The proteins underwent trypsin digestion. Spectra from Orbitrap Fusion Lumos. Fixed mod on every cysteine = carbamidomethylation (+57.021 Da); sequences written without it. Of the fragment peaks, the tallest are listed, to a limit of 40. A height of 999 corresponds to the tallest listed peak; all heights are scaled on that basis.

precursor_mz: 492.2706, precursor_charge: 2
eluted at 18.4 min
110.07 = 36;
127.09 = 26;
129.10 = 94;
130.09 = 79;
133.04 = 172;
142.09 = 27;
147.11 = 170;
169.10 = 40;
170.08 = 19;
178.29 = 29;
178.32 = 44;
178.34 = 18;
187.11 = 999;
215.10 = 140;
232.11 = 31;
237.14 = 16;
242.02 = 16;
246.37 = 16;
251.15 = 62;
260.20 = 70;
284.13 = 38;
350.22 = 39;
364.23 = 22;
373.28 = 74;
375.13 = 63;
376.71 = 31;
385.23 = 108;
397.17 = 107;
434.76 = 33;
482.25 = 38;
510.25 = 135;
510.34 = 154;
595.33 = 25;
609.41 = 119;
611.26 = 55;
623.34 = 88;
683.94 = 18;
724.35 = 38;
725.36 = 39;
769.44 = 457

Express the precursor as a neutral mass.
Subtract 1.00728 from the m/z and multiply the result by 2: 982.527 Da.

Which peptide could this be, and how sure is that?
1. DVCVHLLK: 99%

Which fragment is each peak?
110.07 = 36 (Imm-H);
127.09 = 26 (?);
129.10 = 94 (y1-H2O);
130.09 = 79 (y1-NH3);
133.04 = 172 (Imm-C(cam));
142.09 = 27 (?);
147.11 = 170 (y1);
169.10 = 40 (?);
170.08 = 19 (?);
178.29 = 29 (?);
178.32 = 44 (?);
178.34 = 18 (?);
187.11 = 999 (a2);
215.10 = 140 (b2);
232.11 = 31 (?);
237.14 = 16 (int. VH);
242.02 = 16 (?);
246.37 = 16 (?);
251.15 = 62 (int. HL);
260.20 = 70 (y2);
284.13 = 38 (?);
350.22 = 39 (int. VHL);
364.23 = 22 (int. HLL);
373.28 = 74 (y3);
375.13 = 63 (b3);
376.71 = 31 (y6-NH3++);
385.23 = 108 (y6++);
397.17 = 107 (int. CVH);
434.76 = 33 (y7++);
482.25 = 38 (?);
510.25 = 135 (int. CVHL);
510.34 = 154 (y4);
595.33 = 25 (?);
609.41 = 119 (y5);
611.26 = 55 (b5);
623.34 = 88 (?);
683.94 = 18 (?);
724.35 = 38 (b6);
725.36 = 39 (?);
769.44 = 457 (y6)

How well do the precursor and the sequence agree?
m/z (calc) = 492.2708; error = -0.3 ppm.

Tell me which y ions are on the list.
y1, y2, y3, y4, y5, y6 and y7.

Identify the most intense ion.
Peak at m/z 187.11, assigned a2: the first 2 residues (DV), charge 1+, minus CO.